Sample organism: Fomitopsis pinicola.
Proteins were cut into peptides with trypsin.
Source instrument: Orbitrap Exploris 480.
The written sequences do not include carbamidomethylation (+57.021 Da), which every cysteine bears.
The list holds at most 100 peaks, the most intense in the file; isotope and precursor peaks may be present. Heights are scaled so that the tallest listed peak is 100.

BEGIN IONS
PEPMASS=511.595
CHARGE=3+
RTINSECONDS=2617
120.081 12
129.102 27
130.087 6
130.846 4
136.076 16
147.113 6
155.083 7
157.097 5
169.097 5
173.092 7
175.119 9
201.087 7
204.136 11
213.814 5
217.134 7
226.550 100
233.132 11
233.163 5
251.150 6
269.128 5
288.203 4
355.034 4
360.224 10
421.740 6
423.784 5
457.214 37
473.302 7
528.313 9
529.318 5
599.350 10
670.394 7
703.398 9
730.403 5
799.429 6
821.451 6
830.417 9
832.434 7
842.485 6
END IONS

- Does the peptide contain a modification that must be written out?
  No modification to report.

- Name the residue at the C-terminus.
  K = lysine.

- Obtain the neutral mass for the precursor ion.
  First m/z − 1.00728, then × 3: 1531.763 Da.

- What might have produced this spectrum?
  DRGQPFETEIGVGK (prob. 0.99)

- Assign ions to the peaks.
  457.214: b4+, 129.102: y1-H2O+, 120.081: imm F, 204.136: y2+, 360.224: y4+, 703.398: y7+, 473.302: y5+, 832.434: y8+, 130.087: y1-NH3+, 147.113: y1+, 269.128: b5-NH3++

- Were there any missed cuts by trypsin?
  1, C-terminal to R2.